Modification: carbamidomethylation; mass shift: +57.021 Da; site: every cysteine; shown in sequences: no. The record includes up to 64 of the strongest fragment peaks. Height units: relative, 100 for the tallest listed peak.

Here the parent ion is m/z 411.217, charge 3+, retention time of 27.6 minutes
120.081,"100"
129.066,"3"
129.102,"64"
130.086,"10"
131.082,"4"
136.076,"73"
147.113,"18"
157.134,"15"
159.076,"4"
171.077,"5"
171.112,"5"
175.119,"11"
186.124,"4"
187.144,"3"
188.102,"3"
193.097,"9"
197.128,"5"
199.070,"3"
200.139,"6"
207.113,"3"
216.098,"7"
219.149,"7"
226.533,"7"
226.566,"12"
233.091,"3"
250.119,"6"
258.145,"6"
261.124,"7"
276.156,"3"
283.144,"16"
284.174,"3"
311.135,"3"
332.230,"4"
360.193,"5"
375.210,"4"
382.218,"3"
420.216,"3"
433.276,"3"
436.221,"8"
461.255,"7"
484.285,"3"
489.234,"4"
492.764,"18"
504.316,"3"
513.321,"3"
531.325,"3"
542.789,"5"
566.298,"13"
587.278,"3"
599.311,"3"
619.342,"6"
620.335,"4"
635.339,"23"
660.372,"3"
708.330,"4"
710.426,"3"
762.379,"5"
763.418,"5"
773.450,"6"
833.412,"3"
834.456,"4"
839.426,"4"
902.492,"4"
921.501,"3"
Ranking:
  FYSAKPYVEK (99%)
Matched intensity: 61%
Bond coverage: 7 of 9
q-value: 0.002
Source protein: HAD-superfamily hydrolase, subfamily IIB (Ferpe_1868, H9UEH4)
Residues: 46-55
Taxon: Fervidobacterium pennivorans
Stretches of unproven order: P6-V8
Matched peaks:
mz,ion
147.11,y1
276.16,y2
635.34,y5
382.22,y6++
834.46,y7
921.50,y8
461.26,y8++
542.79,y9++
311.14,b2
129.10,y1-H2O
130.09,y1-NH3
258.15,y2-H2O
283.14,a2
131.08,int. SA-CO
159.08,int. SA
200.14,int. AK
261.12,int. PY
360.19,int. PYV
489.23,int. PYVE
120.08,imm(F)
136.08,imm(Y)

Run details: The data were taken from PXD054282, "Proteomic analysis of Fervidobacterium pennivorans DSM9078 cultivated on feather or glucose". The sample derives from Fervidobacterium pennivorans DSM 9078. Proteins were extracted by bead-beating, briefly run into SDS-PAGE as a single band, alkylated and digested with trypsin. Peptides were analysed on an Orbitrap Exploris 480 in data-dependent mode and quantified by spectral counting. Recorded for this sample: strain: DSM 9078; genome: CP003260. Proteolysis: trypsin. Spectra were acquired on Orbitrap Exploris 480.